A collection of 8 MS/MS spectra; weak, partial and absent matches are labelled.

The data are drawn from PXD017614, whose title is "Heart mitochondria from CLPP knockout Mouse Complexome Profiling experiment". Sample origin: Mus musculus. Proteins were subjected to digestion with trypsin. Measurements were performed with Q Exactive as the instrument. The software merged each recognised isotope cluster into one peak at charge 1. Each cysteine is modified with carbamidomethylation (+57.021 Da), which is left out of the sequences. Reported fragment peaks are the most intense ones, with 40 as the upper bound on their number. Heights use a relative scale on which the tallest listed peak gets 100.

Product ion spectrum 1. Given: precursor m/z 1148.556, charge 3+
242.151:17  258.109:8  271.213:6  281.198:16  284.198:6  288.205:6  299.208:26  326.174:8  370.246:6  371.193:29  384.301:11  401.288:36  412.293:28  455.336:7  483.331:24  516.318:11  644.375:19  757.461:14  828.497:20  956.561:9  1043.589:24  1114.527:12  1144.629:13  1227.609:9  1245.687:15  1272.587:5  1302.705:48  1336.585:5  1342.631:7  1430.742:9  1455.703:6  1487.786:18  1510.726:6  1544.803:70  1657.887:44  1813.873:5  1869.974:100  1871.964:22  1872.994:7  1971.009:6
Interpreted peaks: 288.205 -> y2 +IR, 401.288 -> y3 +I, 516.318 -> y4 +D, 644.375 -> y5 +Q, 757.461 -> y6 +I, 828.497 -> y7 +A, 956.561 -> y8 +Q, 1043.589 -> y9 +S, 1144.629 -> y10 +T, 1245.687 -> y11 +T, 1302.705 -> y12 +G, 1487.786 -> y14 +GQ, 1544.803 -> y15 +G, 1657.887 -> y16 +I, 1869.974 -> y18 +PD, 1971.009 -> y19 +T, 299.208 -> b3 +KAV, 412.293 -> b4 +L, 483.331 -> b5 +A, 1336.585 -> b12, 281.198 -> b3-18, 1272.587 -> b12-64, 271.213 -> a3, 384.301 -> a4, 455.336 -> a5, 242.151 -> internal IQ, 284.198 -> internal AVL, 326.174 -> internal PDI
Putative peptide: KAVLASM(+15.99)DNENM(+15.99)HTPDIGGQGTTSQAIQDIIR [0.99]
Formula: C141H235N43O53S2; Calculated monoisotopic mass: 3442.6457 Da; Explained intensity: 83%; Backbone bonds with an ion: 20 of 31; Source protein: Isocitrate dehydrogenase [NAD] subunit gamma 1, mitochondrial (Idh3g, P70404); Location: 350-381

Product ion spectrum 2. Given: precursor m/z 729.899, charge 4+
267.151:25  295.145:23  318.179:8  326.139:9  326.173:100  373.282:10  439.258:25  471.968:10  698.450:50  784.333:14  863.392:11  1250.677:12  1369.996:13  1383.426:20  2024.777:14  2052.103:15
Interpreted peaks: 373.282 -> y3 +LIK, 698.450 -> y6 +PLD, 295.145 -> b2 +FF, 267.151 -> a2, 326.173 -> internal PLD, 439.258 -> internal PLDL
Putative peptide: FFLLCGLGGIISCGTTHTALVPLDLIK [0.60]

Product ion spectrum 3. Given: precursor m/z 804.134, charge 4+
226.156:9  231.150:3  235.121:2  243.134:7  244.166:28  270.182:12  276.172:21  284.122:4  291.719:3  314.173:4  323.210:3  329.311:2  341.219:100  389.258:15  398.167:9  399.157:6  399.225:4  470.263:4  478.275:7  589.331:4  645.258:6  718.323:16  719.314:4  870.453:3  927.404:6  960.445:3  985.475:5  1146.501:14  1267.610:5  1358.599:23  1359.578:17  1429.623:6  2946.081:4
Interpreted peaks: 244.166 -> y2 +PK, 341.219 -> y3 +P, 478.275 -> y4 +H, 870.453 -> y7 +TYQ, 985.475 -> y8 +D, 1267.610 -> y11 +PGQ, 276.172 -> b2 +FK, 389.258 -> b3 +L, 589.331 -> b5 +EA, 226.156 -> y2-18, 323.210 -> y3-18, 235.121 -> internal HP, 243.134 -> internal LE, 314.173 -> internal LEA, 398.167 -> internal DPGQ
Putative peptide: FKLEAPDADELPRSDFDPGQDTYQHPPK [0.90]
Formula: C143H209N37O48; Calculated monoisotopic mass: 3212.5051 Da; Explained intensity: 62%; Backbone bonds with an ion: 9 of 27; Source protein: Aconitate hydratase, mitochondrial (Aco2, Q99KI0); Location: 522-549

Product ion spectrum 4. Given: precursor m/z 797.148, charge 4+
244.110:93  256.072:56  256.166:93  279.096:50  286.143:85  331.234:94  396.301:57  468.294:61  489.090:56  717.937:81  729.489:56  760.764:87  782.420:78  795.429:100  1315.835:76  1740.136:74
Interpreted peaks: 331.234 -> y3 +IAK, 468.294 -> y4 +H, 782.420 -> y8, 256.166 -> b3 +AIA
Putative peptide: AIAEWGLDYVVLTSVDRDDVADGGAEHIAK [0.60]

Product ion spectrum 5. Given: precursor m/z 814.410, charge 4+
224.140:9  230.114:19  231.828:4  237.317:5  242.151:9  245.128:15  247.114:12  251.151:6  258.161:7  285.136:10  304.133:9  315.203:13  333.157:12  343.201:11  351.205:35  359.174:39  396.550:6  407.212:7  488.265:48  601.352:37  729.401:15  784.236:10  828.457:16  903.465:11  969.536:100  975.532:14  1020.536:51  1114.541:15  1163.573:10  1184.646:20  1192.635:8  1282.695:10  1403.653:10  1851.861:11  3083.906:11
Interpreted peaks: 351.205 -> y3 +FGK, 488.265 -> y4 +H, 601.352 -> y5 +L, 729.401 -> y6 +Q, 828.457 -> y7 +V, 975.532 -> y8 +F, 242.151 -> b2 +QI, 224.140 -> b2-18, 333.157 -> internal FGQ, 359.174 -> internal PFN
Putative peptide: QIFGQTTIHQHIPFNWDSEFVQLHFGK [0.90]
Formula: C153H216N40O40; Calculated monoisotopic mass: 3253.6098 Da; Explained intensity: 37%; Backbone bonds with an ion: 7 of 26; Source protein: Electrogenic aspartate/glutamate antiporter SLC25A13, mitochondrial (Slc25a13, Q9QXX4); Location: 114-140

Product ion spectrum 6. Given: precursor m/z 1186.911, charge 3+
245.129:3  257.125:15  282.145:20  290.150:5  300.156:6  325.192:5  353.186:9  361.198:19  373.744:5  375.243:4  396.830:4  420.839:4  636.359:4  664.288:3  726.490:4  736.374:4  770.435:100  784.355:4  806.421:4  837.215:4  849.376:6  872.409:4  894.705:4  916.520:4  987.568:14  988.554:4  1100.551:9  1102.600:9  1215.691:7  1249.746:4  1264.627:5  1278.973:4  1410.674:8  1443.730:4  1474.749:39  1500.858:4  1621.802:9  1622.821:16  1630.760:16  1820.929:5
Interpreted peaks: 361.198 -> y2 +WR, 770.435 -> y6, 1100.551 -> y9 +SQD, 1410.674 -> y11 +FY, 1630.760 -> y13 +GY, 849.376 -> b7, 1264.627 -> b24-18^2+, 257.125 -> internal ANA, 282.145 -> internal EAV-18, 300.156 -> internal EAV
Putative peptide: FDKEEEAVAIANAAEVGLAGYFYSQDPAQIWR [0.60]

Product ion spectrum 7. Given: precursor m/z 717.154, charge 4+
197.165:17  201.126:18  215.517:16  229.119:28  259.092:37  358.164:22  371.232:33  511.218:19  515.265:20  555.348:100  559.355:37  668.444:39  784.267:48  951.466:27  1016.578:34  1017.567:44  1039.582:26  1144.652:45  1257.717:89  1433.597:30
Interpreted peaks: 559.355 -> y5, 1016.578 -> y9, 1144.652 -> y10 +Q, 1257.717 -> y11 +L, 371.232 -> b3 +KLE, 555.348 -> b5 +AL, 668.444 -> b6 +L, 1039.582 -> b10, 201.126 -> internal LS, 229.119 -> internal EV, 259.092 -> internal EE, 358.164 -> internal EVE
Putative peptide: KLEALLQGGEVEEVILQAEKELSLAR [0.90]
Formula: C126H217N33O42; Calculated monoisotopic mass: 2864.5859 Da; Explained intensity: 70%; Backbone bonds with an ion: 8 of 25; Source protein: NADH dehydrogenase [ubiquinone] 1 alpha subcomplex subunit 5 (Ndufa5, Q9CPP6); Location: 67-92

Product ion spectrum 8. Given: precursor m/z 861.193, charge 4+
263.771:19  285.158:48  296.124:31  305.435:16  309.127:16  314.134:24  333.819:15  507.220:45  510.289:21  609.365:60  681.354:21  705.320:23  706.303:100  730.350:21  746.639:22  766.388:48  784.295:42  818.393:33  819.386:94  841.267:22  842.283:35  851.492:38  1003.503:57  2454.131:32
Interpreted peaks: 705.320 -> y6, 818.393 -> y7 +L, 285.158 -> b3 +GVQ
Putative peptide: GVQPLLDAVLEYLPNPSEVQNYAILNQNDSK [0.60]